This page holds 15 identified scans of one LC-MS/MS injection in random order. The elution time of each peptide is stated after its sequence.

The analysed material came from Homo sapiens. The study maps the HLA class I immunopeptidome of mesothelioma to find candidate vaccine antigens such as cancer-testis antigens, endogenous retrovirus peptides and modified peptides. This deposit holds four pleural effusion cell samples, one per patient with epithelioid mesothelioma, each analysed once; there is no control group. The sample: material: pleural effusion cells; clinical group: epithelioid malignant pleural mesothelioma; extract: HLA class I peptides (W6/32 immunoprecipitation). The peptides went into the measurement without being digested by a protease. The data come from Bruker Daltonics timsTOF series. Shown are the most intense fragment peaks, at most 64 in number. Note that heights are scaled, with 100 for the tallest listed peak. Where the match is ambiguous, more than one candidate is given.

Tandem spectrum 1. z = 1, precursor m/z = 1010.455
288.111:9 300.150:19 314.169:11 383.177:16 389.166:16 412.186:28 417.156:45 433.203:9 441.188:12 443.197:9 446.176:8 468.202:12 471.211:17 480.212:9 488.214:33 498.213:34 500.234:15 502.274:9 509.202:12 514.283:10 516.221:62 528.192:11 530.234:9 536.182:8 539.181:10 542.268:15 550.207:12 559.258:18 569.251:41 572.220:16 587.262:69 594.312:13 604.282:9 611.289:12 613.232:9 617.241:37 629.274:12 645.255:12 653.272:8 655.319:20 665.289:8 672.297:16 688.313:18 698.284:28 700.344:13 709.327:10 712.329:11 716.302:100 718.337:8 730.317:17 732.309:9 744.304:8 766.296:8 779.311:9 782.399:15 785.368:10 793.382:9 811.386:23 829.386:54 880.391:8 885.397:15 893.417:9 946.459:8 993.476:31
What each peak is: b3 = 288.111, int. AEV = 300.150, int. AEL = 314.169, a4 = 389.166, b4 = 417.156, b5-H2O = 498.213, b5 = 516.221, a6 = 559.258, b6-H2O = 569.251, b6 = 587.262, y5 = 594.312, a7 = 688.313, b7-H2O = 698.284, b7 = 716.302, b8-H2O = 811.386, b8 = 829.386
Matches:
1) SEAEVAELY, probability 99%
Eluted at 27.6 min

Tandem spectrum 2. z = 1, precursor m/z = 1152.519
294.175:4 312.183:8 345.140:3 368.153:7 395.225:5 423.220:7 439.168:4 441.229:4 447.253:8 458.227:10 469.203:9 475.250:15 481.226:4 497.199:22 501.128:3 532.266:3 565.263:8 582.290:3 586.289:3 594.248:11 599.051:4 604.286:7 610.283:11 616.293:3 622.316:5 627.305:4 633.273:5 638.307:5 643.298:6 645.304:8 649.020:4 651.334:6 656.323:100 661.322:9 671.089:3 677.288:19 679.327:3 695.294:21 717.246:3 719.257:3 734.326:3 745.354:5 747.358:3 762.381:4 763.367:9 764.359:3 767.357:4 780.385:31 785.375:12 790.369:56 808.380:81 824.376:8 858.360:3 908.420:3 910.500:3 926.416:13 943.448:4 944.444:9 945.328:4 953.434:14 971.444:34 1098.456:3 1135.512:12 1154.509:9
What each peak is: y2 = 345.140, b3 = 368.153, int. EPTI = 441.229, y3 = 458.227, a4 = 469.203, int. PTIY = 475.250, b4 = 497.199, b5 = 594.248, y5-H2O = 638.307, y5 = 656.323, b6-H2O = 677.288, b6 = 695.294, y6-H2O = 767.357, a7 = 780.385, y6 = 785.375, b7-H2O = 790.369, b7 = 808.380, a8 = 943.448, b8-H2O = 953.434, b8 = 971.444, precursor-NH3 = 1135.512
Matches:
1) FGYEPTIYY, probability 99%
Eluted at 42.8 min

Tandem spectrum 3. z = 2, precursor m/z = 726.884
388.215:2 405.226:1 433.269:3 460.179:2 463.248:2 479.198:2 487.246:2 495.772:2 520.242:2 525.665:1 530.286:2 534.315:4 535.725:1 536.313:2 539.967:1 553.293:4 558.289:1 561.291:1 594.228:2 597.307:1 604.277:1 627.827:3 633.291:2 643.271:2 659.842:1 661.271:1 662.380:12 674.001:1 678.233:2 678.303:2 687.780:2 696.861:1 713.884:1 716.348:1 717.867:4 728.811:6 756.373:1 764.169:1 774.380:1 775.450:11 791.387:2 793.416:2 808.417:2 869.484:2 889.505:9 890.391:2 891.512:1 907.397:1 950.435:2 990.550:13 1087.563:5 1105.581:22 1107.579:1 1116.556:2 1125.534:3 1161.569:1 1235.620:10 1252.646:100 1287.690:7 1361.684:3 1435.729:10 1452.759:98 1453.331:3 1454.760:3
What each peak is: int. TSAK = 388.215, y4 = 433.269, y9^2+ = 495.772, y5 = 534.315, y10^2+ = 553.293, b6-NH3 = 661.271, y6 = 662.380, b6 = 678.303, precursor-H2O^2+ = 717.867, y7 = 775.450, b7 = 791.387, y8 = 889.505, y9 = 990.550, y10-H2O = 1087.563, y10 = 1105.581, y11-NH3 = 1235.620, y11 = 1252.646, precursor = 1452.759
Matches:
1) TVFDTNIQTSAKK, probability 99%
Eluted at 16.2 min

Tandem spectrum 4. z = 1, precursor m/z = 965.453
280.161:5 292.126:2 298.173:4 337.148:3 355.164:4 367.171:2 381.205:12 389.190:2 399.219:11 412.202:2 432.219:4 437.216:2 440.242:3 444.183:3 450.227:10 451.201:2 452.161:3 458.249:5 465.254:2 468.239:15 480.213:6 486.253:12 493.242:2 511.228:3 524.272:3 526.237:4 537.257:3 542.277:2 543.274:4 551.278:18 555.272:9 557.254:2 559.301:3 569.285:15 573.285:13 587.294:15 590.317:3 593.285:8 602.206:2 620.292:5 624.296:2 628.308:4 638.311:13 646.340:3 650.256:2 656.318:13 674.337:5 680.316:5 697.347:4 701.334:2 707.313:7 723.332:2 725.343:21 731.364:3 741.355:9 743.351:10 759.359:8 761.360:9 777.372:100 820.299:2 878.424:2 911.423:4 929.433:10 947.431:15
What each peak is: int. PSL-H2O = 280.161, y2 = 292.126, int. PSL = 298.173, b4-H2O = 355.164, int. TPSL = 399.219, b5-H2O = 468.239, y4 = 480.213, b5 = 486.253, a6 = 559.301, b6-H2O = 569.285, int. PSLTSS = 573.285, b6 = 587.294, y5 = 593.285, a7 = 646.340, b7-H2O = 656.318, b7 = 674.337, y6 = 680.316, b8-H2O = 743.351, y7-H2O = 759.359, b8 = 761.360, y7 = 777.372, y8 = 878.424, precursor-H2O = 947.431
Matches:
1) STPSLTSSW, probability 99%
Eluted at 32.1 min

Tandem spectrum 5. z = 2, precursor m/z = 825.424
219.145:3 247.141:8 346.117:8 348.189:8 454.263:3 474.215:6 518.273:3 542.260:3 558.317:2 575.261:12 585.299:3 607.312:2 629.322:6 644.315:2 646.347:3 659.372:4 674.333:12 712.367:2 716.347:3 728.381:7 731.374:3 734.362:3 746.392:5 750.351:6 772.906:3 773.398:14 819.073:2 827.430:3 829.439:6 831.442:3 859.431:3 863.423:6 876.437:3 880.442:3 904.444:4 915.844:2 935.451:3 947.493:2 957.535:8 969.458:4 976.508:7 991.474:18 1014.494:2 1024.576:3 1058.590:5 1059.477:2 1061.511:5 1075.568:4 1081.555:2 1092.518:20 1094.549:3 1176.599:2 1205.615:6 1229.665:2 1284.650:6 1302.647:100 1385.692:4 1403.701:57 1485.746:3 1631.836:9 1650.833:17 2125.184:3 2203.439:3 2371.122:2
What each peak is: a2 = 219.145, b2 = 247.141, y3 = 346.117, b3 = 348.189, y4 = 474.215, b5 = 558.317, y5 = 575.261, int. PLTSMV = 629.322, b6 = 659.372, y6 = 674.333, b7-H2O = 728.381, b7 = 746.392, y7 = 773.398, b8-H2O = 859.431, y8 = 904.444, b9 = 976.508, y9 = 991.474, b10 = 1075.568, y10 = 1092.518, b11 = 1176.599, y11 = 1205.615, y12-H2O = 1284.650, y12 = 1302.647, y13-H2O = 1385.692, y13 = 1403.701, y14-NH3 = 1485.746
Matches:
1) FVTPLTSMVVTKPDD, probability 99%
Eluted at 44.4 min

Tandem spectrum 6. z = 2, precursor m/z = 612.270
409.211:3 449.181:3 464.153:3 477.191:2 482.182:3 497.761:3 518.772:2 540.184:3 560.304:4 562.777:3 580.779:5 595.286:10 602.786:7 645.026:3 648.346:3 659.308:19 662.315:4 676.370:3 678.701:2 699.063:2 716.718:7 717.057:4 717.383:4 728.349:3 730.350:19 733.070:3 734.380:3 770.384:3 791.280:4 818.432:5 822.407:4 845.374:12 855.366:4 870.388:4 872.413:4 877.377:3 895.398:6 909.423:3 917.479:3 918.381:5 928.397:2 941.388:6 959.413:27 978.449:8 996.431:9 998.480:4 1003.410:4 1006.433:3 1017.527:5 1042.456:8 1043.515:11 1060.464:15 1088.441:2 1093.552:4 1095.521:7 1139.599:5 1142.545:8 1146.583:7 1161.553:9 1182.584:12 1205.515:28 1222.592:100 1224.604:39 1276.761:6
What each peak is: y3 = 409.211, y5 = 659.308, y6 = 730.350, y7 = 845.374, y8 = 959.413, y9-H2O = 1042.456, y9 = 1060.464
Matches:
1) YTNDASYRSF, probability 99%
Eluted at 15.7 min

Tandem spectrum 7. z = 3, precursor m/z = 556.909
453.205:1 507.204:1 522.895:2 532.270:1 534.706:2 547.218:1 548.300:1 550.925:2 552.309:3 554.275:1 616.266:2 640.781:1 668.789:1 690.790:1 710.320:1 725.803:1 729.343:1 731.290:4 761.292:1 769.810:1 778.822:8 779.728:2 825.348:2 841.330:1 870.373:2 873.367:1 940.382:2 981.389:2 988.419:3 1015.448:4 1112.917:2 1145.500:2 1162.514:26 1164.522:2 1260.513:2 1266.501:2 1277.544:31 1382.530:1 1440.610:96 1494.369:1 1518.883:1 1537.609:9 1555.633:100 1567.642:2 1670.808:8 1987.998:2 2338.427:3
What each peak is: y3 = 453.205, b4 = 507.204, y4 = 616.266, y5 = 731.290, y11-NH3^2+ = 769.810, y6-NH3 = 870.373, y7 = 1015.448, y8-NH3 = 1145.500, y8 = 1162.514, y9-NH3 = 1260.513, y9 = 1277.544, y10 = 1440.610, y11-H2O = 1537.609, y11 = 1555.633
Matches:
1) LDYDFQRDYYDR, probability 99%
Eluted at 23.5 min

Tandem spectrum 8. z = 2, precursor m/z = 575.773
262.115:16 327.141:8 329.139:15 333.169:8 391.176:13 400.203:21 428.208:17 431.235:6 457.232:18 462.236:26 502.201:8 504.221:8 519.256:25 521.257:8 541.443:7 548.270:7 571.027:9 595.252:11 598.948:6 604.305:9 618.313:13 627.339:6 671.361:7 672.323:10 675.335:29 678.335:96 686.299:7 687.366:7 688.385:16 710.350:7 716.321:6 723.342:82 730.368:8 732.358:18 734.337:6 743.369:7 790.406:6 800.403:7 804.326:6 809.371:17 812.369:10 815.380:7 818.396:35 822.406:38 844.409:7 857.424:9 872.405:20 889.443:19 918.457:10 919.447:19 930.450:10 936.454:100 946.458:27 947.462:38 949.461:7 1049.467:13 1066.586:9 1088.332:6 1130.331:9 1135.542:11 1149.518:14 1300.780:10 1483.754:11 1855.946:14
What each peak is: y2 = 262.115, b3 = 329.139, y3 = 333.169, b4 = 428.208, int. NVKD = 457.232, int. KDFA = 462.236, y5 = 595.252, b6 = 671.361, y6 = 723.342, a7 = 790.406, b7-H2O = 800.403, b7 = 818.396, y7 = 822.406, b8-NH3 = 872.405, b8 = 889.443, y8-H2O = 918.457, y8-NH3 = 919.447, y8 = 936.454, b9 = 946.458
Matches:
1) DVNVKDFAGW, probability 99%
Eluted at 40.1 min

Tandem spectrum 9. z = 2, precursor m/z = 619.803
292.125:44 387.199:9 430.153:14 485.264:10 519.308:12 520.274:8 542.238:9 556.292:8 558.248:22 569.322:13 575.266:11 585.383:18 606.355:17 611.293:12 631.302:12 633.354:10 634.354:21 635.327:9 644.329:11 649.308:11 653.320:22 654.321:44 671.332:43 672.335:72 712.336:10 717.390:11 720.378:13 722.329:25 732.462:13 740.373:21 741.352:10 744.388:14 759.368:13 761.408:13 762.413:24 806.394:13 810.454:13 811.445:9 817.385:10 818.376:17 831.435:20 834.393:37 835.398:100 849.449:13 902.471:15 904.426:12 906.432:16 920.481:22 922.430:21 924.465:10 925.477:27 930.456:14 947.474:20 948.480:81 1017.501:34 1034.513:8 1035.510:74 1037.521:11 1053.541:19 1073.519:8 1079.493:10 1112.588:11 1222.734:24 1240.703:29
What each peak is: y2 = 292.125, y3-H2O = 387.199, b4 = 430.153, int. QDKL = 485.264, int. DKLY = 520.274, b5 = 558.248, precursor-NH3^2+ = 611.293, b6-H2O = 653.320, b6 = 671.332, a7 = 806.394, b7 = 834.393, y7 = 924.465, b8-NH3 = 930.456, b8 = 947.474, b9 = 1034.513, y8-NH3 = 1035.510
Matches:
1) DAQDKLYLSW, probability 99%
Eluted at 42.9 min

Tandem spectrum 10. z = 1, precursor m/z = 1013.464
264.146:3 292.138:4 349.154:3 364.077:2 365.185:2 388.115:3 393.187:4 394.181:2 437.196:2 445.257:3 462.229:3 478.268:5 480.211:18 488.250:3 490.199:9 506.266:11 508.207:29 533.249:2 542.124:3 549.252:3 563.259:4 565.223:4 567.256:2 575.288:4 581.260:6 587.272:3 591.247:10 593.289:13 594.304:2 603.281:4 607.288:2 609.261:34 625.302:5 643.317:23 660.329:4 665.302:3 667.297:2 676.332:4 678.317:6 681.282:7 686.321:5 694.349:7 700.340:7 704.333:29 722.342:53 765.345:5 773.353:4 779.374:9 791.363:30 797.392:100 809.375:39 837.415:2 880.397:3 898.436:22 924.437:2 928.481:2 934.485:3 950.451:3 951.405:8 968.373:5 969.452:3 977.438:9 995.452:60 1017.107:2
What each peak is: int. PGH = 292.138, int. TPGH = 393.187, a5 = 480.211, y4-H2O = 488.250, b5-H2O = 490.199, y4 = 506.266, b5 = 508.207, a6 = 581.260, b6-H2O = 591.247, b6 = 609.261, y5-H2O = 625.302, y5 = 643.317, a7 = 694.349, y6 = 700.340, b7-H2O = 704.333, b7 = 722.342, y7-H2O = 779.374, b8-H2O = 791.363, y7 = 797.392, b8 = 809.375, y8 = 898.436, precursor-H2O = 995.452
Matches:
1) DTPGHTLSW, probability 99%
Eluted at 25.5 min

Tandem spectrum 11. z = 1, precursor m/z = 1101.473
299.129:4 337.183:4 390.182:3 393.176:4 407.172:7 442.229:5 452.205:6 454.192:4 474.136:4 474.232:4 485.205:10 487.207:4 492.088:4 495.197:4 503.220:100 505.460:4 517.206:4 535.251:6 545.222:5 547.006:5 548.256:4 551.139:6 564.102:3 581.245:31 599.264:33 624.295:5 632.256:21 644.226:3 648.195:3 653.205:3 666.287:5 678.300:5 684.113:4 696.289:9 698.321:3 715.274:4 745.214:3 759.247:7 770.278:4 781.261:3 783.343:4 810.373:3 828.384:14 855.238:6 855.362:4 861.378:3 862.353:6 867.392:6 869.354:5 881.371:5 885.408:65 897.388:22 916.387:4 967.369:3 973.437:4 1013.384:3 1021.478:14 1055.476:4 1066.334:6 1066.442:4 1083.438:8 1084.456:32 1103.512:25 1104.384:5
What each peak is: int. PSN = 299.129, b5-H2O = 452.205, y4-H2O = 485.205, y4 = 503.220, b6-H2O = 581.245, b6 = 599.264, int. PVEPSN = 624.295, y5 = 632.256, b7-H2O = 678.300, b8 = 783.343, y7-H2O = 810.373, y7 = 828.384, y8-H2O = 867.392, y8 = 885.408, b9 = 897.388, precursor-NH3 = 1084.456
Matches:
1) SEGPVEPSNW, probability 99%
Eluted at 25.5 min

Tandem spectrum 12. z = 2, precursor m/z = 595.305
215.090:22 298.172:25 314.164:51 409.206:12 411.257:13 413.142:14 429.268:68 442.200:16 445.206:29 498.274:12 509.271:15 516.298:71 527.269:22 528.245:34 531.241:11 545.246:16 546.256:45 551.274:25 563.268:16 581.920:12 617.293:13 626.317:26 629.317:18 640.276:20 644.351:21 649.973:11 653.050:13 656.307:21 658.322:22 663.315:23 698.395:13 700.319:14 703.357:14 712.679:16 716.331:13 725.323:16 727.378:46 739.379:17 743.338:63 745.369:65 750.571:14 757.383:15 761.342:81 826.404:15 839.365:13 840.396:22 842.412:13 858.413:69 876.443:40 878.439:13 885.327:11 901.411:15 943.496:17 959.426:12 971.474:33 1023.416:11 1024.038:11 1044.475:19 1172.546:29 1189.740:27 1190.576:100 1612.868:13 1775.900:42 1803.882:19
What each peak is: int. SPL = 298.172, b3 = 314.164, y4-H2O = 411.257, y4 = 429.268, b4 = 445.206, y5 = 516.298, b5-H2O = 528.245, b5 = 546.256, y6 = 644.351, b6-H2O = 656.307, y7-H2O = 727.378, b7-H2O = 743.338, b7 = 761.342, b8-H2O = 840.396, y8 = 876.443, b9 = 971.474
Matches:
1) DVVMTQSPLSL, probability 99%
Eluted at 47.9 min

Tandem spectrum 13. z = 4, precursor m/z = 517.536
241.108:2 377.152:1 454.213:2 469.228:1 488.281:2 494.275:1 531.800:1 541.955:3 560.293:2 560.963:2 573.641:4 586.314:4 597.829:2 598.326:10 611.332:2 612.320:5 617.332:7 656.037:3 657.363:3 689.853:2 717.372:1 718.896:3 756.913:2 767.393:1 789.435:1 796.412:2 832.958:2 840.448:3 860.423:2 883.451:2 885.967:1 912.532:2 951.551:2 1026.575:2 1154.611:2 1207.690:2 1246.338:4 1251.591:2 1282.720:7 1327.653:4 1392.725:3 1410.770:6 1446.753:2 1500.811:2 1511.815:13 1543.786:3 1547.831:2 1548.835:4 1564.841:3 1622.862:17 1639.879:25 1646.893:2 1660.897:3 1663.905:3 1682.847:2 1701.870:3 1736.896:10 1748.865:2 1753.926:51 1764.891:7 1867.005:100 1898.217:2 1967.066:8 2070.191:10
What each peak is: y16^3+ = 656.037, b6 = 657.363, b7-H2O = 767.393, y9 = 1154.611, y10 = 1282.720, y11 = 1410.770, y12 = 1511.815, y13-NH3 = 1622.862, y13 = 1639.879, y14-NH3 = 1736.896, y14 = 1753.926, y15 = 1867.005
Matches:
1) TVINQTQKENLRKFYKG, probability 99%
Eluted at 18.0 min

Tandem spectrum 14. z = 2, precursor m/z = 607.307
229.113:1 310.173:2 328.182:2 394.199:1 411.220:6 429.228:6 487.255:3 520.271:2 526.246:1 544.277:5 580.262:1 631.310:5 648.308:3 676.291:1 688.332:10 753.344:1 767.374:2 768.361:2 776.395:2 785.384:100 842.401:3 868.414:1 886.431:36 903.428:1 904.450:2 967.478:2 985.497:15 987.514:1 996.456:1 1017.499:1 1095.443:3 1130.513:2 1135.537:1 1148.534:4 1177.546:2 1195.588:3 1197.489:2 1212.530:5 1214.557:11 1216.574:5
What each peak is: b2 = 229.113, b3-H2O = 310.173, b3 = 328.182, b4-H2O = 411.220, b4 = 429.228, y5 = 487.255, y6 = 544.277, y7 = 631.310, y8 = 688.332, y9-H2O = 767.374, y9-NH3 = 768.361, y9 = 785.384, y10-H2O = 868.414, y10 = 886.431, y11-H2O = 967.478, y11 = 985.497
Matches:
1) EVVTPGSGPGTGR, probability 90%
2) IDVTFFPFDL, probability 5%
Eluted at 9.1 min

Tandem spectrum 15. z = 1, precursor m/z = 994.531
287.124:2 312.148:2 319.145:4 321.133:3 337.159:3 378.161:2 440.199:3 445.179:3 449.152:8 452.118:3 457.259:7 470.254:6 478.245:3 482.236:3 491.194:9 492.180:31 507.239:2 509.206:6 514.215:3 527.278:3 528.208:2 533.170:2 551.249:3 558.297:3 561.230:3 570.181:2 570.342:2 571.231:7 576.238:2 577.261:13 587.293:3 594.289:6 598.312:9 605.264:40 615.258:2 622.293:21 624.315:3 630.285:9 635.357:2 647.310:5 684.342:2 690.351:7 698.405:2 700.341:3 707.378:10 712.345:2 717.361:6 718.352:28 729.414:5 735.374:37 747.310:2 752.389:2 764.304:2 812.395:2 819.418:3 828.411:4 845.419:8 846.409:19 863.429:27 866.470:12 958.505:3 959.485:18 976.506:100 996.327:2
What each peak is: b3 = 337.159, int. DLLQ = 470.254, b5-H2O = 491.194, b5-NH3 = 492.180, b5 = 509.206, a6 = 594.289, b6-NH3 = 605.264, b6 = 622.293, a7 = 707.378, b7-H2O = 717.361, b7-NH3 = 718.352, y7 = 729.414, b7 = 735.374, b8-H2O = 845.419, b8-NH3 = 846.409, b8 = 863.429, y8 = 866.470, precursor-H2O = 976.506
Matches:
1) QHAGDLLQL, probability 99%
Eluted at 33.9 min